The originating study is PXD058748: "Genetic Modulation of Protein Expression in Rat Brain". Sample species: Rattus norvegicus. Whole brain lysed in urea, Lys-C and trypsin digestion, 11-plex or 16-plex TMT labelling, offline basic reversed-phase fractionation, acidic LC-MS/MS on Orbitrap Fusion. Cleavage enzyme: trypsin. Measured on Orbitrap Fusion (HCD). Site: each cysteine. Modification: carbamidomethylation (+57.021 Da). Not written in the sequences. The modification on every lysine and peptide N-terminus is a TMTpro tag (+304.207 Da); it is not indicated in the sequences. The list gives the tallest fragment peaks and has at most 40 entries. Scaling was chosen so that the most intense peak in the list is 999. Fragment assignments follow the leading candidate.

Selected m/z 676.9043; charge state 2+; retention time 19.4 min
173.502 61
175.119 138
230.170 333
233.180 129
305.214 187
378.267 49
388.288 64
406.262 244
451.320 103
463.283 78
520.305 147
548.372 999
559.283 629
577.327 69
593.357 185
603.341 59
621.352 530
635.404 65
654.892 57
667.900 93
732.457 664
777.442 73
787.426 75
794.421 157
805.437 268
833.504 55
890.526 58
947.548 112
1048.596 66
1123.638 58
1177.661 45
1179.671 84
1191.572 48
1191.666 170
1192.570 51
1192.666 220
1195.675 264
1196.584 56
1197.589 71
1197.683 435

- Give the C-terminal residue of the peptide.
  Residue: lysine (K).

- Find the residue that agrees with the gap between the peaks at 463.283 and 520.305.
  The residue matching the gap of 57.022 is glycine (G), residue mass 57.021.

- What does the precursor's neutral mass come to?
  In daltons, 1351.794, from (m/z − 1.00728) × 2.

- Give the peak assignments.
  548.372,y2
732.457,y4
621.352,b4
805.437,b6
406.262,b1
305.214,tag ion
593.357,a4
520.305,b3
947.548,y7
451.320,y1
667.900,p-H2O 2+
463.283,b2
787.426,b6-H2O
777.442,a6
635.404,y3
603.341,b4-H2O
890.526,y6
833.504,y5
378.267,a1

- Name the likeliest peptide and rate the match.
  1. TGGTPSPK (prob. 99%)